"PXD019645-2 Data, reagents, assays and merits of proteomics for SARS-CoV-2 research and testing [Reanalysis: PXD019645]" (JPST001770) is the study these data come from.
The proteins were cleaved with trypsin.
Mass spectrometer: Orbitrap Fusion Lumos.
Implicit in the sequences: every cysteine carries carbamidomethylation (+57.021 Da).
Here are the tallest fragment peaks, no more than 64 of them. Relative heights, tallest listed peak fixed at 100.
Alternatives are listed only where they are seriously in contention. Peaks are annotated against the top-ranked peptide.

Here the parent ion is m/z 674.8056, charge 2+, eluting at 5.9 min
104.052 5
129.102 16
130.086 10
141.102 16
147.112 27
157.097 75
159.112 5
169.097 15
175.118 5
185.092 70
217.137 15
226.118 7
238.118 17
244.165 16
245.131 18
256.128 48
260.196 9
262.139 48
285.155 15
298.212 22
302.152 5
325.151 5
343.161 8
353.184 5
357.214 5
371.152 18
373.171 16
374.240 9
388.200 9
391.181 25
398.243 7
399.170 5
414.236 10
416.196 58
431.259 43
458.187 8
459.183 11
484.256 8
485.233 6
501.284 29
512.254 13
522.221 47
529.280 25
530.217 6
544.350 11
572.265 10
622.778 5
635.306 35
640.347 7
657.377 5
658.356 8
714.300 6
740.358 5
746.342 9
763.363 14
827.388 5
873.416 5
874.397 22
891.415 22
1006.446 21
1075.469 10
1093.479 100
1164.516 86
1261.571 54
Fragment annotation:
147.112	y1+
262.139	y2+
391.181	y3+
522.221	y4+
635.306	y5+
763.363	y6+
891.415	y7+
1006.446	y8+
1093.479	y9+
1164.516	y10+
1261.571	y11+
185.092	b2+
256.128	b3+
343.161	b4+
458.187	b5+
714.300	b7+
827.388	b8+
129.102	y1-H2O+
130.086	y1-NH3+
373.171	y3-H2O+
746.342	y6-NH3+
873.416	y7-H2O+
874.397	y7-NH3+
1075.469	y9-H2O+
622.778	y11-NH3++
238.118	b3-H2O+
325.151	b4-H2O+
157.097	a2+
141.102	PA-CO internal
169.097	PA internal
217.137	LM-CO internal
245.131	LM internal
371.152	PASD internal
459.183	SDQQ internal
485.233	DQQL internal
104.052	immonium M
Proposed peptide: SPASDQQLMEDK
How sure: 99%
PTMs: none | Chemical formula: C54H89N15O23S | Bonds covered: 11 of 11